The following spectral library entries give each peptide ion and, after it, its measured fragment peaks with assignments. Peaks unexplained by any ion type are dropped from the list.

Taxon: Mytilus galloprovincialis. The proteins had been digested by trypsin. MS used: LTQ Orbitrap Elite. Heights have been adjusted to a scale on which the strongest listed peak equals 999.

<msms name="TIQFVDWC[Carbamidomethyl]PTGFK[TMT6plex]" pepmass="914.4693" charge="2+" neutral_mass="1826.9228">
<mz>101.070 120.081 133.043 159.092 187.144 215.139 230.170 242.150 248.139 256.128 274.118 276.134 302.114 343.197 362.171 375.203 376.276 490.230 490.266 523.343 580.367 681.412 760.451 778.465 921.475 938.495 1124.570 1239.605 1338.668</mz>
<rel_int>205 106 50 136 499 142 226 60 162 28 65 122 53 313 38 72 215 68 65 109 263 112 51 999 29 319 138 175 75</rel_int>
<assignment>"imm(Q)" "imm(F)" "imm(C(cam))" "imm(W)" "a2" "b2" "intact tag" "internal IQ" "internal QF-CO" "internal PTG" "internal DW-CO" "internal QF" "internal DW" "b3" "internal FVD" "internal QFV" "y1" "internal QFVD" "b4" "y2" "y3" "y4" "y5-H2O" "y5" "y6-NH3" "y6" "y7" "y8" "y9"</assignment>
</msms>
ID confidence: very high